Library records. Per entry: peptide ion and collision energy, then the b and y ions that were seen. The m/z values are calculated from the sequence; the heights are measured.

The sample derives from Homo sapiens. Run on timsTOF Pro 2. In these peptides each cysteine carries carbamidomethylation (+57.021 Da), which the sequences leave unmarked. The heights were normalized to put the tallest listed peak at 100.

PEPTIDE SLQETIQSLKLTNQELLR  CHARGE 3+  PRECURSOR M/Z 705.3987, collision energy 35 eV
329.182 26% [b3], 557.833 53% [y9++], 614.375 44% [y10++], 657.891 46% [y11++], 658.388 54% [y5]
721.920 46% [y12++], 778.462 32% [y13++], 828.986 100% [y14++], 857.455 15% [b15++], 873.479 14% [y7]
893.507 58% [y15++], 957.536 58% [y16++], 986.563 40% [y8], 1114.658 44% [y9], 1314.774 59% [y11]

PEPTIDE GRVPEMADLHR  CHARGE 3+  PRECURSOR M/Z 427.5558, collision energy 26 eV
214.130 78% [b2], 312.178 82% [y2], 313.198 80% [b3], 425.262 84% [y3], 534.269 40% [y9++]
539.294 100% [b5], 540.289 91% [y4], 611.326 82% [y5], 612.319 26% [y10++], 670.334 12% [b6]
742.366 59% [y6], 856.398 27% [b8], 871.409 28% [y7]

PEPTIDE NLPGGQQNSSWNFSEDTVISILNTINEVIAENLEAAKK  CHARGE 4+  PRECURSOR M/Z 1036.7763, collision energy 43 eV
567.289 19% [b6], 695.347 35% [b7], 773.452 17% [y7], 878.976 100% [y16++], 983.454 16% [b10]
992.060 17% [y18++], 1035.576 67% [y19++], 1086.615 86% [y10], 1092.118 40% [y20++], 1169.533 17% [b11]
1185.684 54% [y11], 1283.576 16% [b12], 1357.727 38% [y25++], 1431.261 17% [y26++]

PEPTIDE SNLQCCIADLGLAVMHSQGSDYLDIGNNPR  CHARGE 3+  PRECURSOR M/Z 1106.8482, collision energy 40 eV
315.166 59% [b3], 443.225 100% [b4], 557.279 66% [y5], 670.363 30% [y6], 785.390 28% [y7]
898.474 42% [y8], 935.934 16% [b17++], 987.460 48% [y18++], 999.963 49% [b18++], 1044.002 13% [y19++]
1072.513 53% [y20++], 1129.055 63% [y21++], 1129.504 13% [b21++], 1175.518 37% [b10], 1176.564 14% [y10]
1186.569 56% [y22++], 1222.087 29% [y23++], 1232.540 13% [b11], 1263.596 27% [y11], 1278.629 14% [y24++]
1320.618 49% [y12], 1358.645 46% [y25++], 1381.633 13% [b25++], 1438.660 100% [y26++], 1502.689 14% [y27++]
1559.231 14% [y28++], 1672.767 51% [y15]

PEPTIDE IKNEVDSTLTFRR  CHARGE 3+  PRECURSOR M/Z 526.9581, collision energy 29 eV
356.229 100% [b3], 440.754 31% [y7++], 498.267 41% [y8++], 547.801 75% [y9++], 612.323 49% [y10++]
669.344 69% [y11++], 692.420 36% [y5], 733.392 69% [y12++], 1223.638 30% [y10]

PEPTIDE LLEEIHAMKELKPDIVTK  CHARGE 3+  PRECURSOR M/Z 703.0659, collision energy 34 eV
227.175 41% [b2], 248.160 27% [y2], 336.700 25% [y6++], 347.229 47% [y3], 356.218 47% [b3]
460.313 42% [y4], 485.261 22% [b4], 521.811 28% [y9++], 575.340 9% [y5], 585.858 93% [y10++]
597.813 22% [b10++], 598.345 43% [b5], 651.378 23% [y11++], 672.393 32% [y6], 686.897 22% [y12++]
718.403 41% [b12++], 755.427 32% [y13++], 800.488 20% [y7], 806.441 9% [b7], 811.969 31% [y14++]
876.490 65% [y15++], 913.572 19% [y8], 930.519 40% [b16++], 941.011 100% [y16++], 997.553 72% [y17++]
1042.614 47% [y9], 1194.619 11% [b10], 1307.703 24% [b11], 1372.787 9% [y12]

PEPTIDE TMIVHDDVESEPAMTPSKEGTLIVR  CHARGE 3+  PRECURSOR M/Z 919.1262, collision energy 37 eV
346.180 26% [b3], 445.248 48% [b4], 550.327 48% [y10++], 582.307 57% [b5], 697.334 24% [b6]
812.361 88% [b7], 1099.647 55% [y10], 1156.065 26% [y21++], 1200.695 100% [y11]

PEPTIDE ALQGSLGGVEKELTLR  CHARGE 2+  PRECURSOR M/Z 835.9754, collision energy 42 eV
313.187 85% [b3], 370.208 34% [b4], 389.251 75% [y3], 457.241 32% [b5], 502.335 59% [y4]
570.325 45% [b6], 631.377 33% [y5], 684.367 41% [b8], 759.472 56% [y6], 783.436 70% [b9]
888.515 44% [y7], 987.583 38% [y8], 1044.605 45% [y9], 1101.626 100% [y10], 1169.616 58% [b12]
1214.710 15% [y11], 1301.742 34% [y12], 1358.764 14% [y13], 1486.822 32% [y14]

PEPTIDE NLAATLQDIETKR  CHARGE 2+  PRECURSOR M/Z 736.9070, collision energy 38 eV
228.134 30% [b2], 299.171 24% [b3], 370.208 31% [b4], 404.262 23% [y3], 471.256 21% [b5]
533.304 7% [y4], 646.388 41% [y5], 761.415 27% [y6], 827.426 6% [b8], 889.474 24% [y7]
940.510 28% [b9], 1002.558 31% [y8], 1103.605 43% [y9], 1174.643 14% [y10], 1245.680 100% [y11]

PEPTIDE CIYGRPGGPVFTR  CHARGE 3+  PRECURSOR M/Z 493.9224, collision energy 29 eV
415.730 46% [y8++], 423.235 13% [y3], 431.205 44% [b8++], 437.185 22% [b3], 522.291 88% [y10++]
522.303 28% [y4], 603.823 100% [y11++], 619.356 15% [y5], 660.365 24% [y12++], 676.378 8% [y6]
733.399 6% [y7], 804.382 7% [b7], 830.452 44% [y8]

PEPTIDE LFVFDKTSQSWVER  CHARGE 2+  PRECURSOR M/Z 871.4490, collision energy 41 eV
261.160 46% [b2], 304.162 100% [y2], 360.228 85% [b3], 403.230 19% [y3], 507.297 54% [b4]
589.309 69% [y4], 622.324 48% [b5], 676.341 44% [y5], 804.400 22% [y6], 891.432 39% [y7]
938.498 20% [b8], 992.480 24% [y8], 1120.575 19% [y9], 1153.589 39% [b10], 1235.601 19% [y10]
1382.670 69% [y11], 1481.738 44% [y12]